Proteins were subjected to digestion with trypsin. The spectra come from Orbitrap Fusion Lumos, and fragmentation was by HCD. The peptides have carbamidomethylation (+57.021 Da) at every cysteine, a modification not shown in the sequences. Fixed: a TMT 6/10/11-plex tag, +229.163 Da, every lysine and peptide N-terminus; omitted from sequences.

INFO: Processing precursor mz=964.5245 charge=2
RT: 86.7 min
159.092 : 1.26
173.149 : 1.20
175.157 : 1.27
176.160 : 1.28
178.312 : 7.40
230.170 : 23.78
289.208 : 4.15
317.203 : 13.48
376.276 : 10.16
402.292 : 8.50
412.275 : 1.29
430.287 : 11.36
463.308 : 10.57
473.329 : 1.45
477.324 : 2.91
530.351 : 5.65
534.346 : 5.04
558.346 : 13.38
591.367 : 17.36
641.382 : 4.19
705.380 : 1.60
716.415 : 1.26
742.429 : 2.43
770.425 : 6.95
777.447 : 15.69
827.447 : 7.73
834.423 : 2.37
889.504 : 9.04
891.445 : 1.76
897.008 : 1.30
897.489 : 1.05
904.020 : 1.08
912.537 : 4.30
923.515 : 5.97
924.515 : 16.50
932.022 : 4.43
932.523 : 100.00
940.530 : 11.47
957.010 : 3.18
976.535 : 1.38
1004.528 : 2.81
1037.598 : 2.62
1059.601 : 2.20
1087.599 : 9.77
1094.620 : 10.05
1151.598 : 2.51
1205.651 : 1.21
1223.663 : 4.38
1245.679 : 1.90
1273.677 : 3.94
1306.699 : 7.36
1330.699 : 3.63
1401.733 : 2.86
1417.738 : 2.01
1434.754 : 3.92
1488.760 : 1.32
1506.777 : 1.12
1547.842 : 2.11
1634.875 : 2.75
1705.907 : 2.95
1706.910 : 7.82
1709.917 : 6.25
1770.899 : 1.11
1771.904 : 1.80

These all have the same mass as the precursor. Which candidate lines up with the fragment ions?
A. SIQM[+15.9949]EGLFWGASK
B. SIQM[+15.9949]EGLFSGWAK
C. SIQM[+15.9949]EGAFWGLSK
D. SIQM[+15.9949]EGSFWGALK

Answer: A (SIQM[+15.9949]EGLFWGASK). The b and y ion matches total 17 for A, 14 for B, 11 for C and 10 for D.

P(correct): 99%
Labelled peaks: 376.276 is y1 +K, 463.308 is y2 +S, 534.346 is y3 +A, 591.367 is y4 +G, 777.447 is y5 +W, 924.515 is y6 +F, 1037.598 is y7 +L, 1094.620 is y8 +G, 1223.663 is y9 +E, 317.203 is b1 +S, 430.287 is b2 +I, 558.346 is b3 +Q, 705.380 is b4 +M[+15.9949], 834.423 is b5 +E, 891.445 is b6 +G, 1004.528 is b7 +L, 1151.598 is b8 +F, 1205.651 is y9-H2O, 1306.699 is y10-CH4SO, 1434.754 is y11-CH4SO, 1547.842 is y12-CH4SO, 412.275 is b2-H2O, 641.382 is b4-CH4SO, 770.425 is b5-CH4SO, 827.447 is b6-CH4SO, 940.530 is b7-CH4SO, 1087.599 is b8-CH4SO, 1273.677 is b9-CH4SO, 1330.699 is b10-CH4SO, 1401.733 is b11-CH4SO, 289.208 is a1, 402.292 is a2, 530.351 is a3, 976.535 is a7, 932.523 is precursor-CH4SO^2, 159.092 is imm(W), 230.170 is intact tag